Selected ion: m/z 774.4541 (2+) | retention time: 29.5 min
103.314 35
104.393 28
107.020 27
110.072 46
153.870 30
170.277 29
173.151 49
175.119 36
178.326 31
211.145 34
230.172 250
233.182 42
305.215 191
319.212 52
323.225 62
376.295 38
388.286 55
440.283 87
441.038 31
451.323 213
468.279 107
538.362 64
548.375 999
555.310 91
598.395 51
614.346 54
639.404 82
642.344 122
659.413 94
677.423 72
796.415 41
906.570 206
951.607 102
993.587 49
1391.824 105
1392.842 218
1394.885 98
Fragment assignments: y1 +K[+304.2071] (451.323), y2 +S (538.362), y3 +T (639.404), y6 +PGL (906.570), y7 +S (993.587), b1 +[+304.2071]-Y (468.279), b2 +S (555.310), b3 +S (642.344), b5 +PG (796.415), a1 (440.283), a3 (614.346), whole tag (305.215)
Best match: [+304.2071]-YSSPGLTSK[+304.2071]
Match confidence: almost certain, 99%
Calculated mass: 1546.8852 Da; Precursor mass error: +5.5 ppm; Share of listed intensity explained: 33%; Backbone bonds with an ion: 7 of 8; Protein: Target of rapamycin complex 2 subunit MAPKAP1 (Mapkap1, Q8BKH7); Protein positions: 268-276; Protein's organism: Mus musculus; Neutral mass: 1546.894 Da

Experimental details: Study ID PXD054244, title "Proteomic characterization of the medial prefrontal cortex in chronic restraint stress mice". Biological source: Mus musculus. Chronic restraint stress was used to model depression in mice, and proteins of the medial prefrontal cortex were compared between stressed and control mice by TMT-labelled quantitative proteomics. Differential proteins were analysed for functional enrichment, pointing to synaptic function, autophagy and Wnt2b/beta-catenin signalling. Sample details: material: medial prefrontal cortex. The protease used was trypsin. The measurements were made on Orbitrap Fusion Lumos.